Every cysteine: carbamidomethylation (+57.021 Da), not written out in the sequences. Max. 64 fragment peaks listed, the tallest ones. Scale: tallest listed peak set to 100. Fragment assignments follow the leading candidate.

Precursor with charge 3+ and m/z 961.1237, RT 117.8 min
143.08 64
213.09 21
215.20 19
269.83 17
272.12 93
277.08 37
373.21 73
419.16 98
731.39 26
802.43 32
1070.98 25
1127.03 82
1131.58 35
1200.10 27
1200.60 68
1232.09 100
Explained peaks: 373.21: y3, 731.39: y6, 802.43: y7, 1131.58: y10, 1127.03: y21^2, 1232.09: y23^2, 143.08: b2, 272.12: b3, 419.16: b4, 1200.10: y23-CH4SO^2, 277.08: int(EM(ox)), 1200.60: y23-CH4SO^2 iso1
Proposed peptides:
1) AAEM(ox)PIIM(ox)ASTEGGMDIETVAEKTPEK - 0.45
2) AAEM(ox)PIIMASTEGGM(ox)DIETVAEKTPEK - 0.40
Positional isomers that this scan does not fully resolve.
Measured neutral mass: 2880.349 Da

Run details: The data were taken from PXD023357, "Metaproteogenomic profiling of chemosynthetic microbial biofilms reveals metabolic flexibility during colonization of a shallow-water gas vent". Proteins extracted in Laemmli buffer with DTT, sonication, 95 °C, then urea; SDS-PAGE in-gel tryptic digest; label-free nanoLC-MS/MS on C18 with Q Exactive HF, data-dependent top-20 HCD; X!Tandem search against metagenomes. The sample: organism: microbial mat metagenome (Epsilon- and Gammaproteobacteria); material: filamentous microbial biofilm; setting: shallow-water marine gas vent, about 3 m depth; extract: total protein, Laemmli buffer and urea, in-gel trypsin digest; method: label-free nanoLC-MS/MS, C18, Q Exactive HF, data-dependent acquisition. Proteins were cut into peptides with trypsin.